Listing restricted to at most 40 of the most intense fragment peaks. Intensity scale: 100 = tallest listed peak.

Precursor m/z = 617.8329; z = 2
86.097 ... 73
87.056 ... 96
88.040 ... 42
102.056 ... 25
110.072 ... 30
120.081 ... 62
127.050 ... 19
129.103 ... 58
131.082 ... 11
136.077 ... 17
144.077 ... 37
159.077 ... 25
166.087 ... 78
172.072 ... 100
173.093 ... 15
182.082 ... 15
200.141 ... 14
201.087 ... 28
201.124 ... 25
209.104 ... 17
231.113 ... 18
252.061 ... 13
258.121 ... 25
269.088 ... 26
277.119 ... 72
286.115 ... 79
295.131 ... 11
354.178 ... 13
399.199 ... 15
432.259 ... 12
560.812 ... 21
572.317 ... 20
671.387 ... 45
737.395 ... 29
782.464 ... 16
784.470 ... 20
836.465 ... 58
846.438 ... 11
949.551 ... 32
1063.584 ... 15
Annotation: {"86.097": "imm. L/I", "87.056": "a1", "102.056": "imm. E", "120.081": "imm. F", "131.082": "internal SA-CO", "144.077": "a2", "159.077": "internal SA", "166.087": "y1", "172.072": "b2", "173.093": "internal AE-CO", "201.087": "internal AE", "258.121": "a3", "269.088": "b3-NH3", "277.119": "y2-H2O", "286.115": "b3", "295.131": "y2", "399.199": "b4", "560.812": "y10^2", "737.395": "y6", "782.464": "b7", "836.465": "y7", "949.551": "y8", "1063.584": "y9"}
Proposed sequence: NGNIVRKSAEF
Posterior probability: 99%
PTMs: none; Elemental formula: C53H87N17O17; Explained intensity: 71%; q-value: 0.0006; From protein: ATP synthase gamma chain (atpG, A0A0K2G6Y5); Protein positions: 92-102; Species: Nitrospira moscoviensis; Observed mass: 1233.651 Da

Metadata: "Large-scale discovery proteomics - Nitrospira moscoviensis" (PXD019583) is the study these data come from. Sample origin: Nitrospira moscoviensis. The sample: strain: M-1; genome: NZ_CP011801.1; material: cells; medium: NOB mineral salts medium with nitrite; setting: membrane bioreactor, steady state; extract: membrane protein fraction (DDM solubilised). Enzyme used for proteolysis: chymotrypsin. MS/MS acquired on Q Exactive.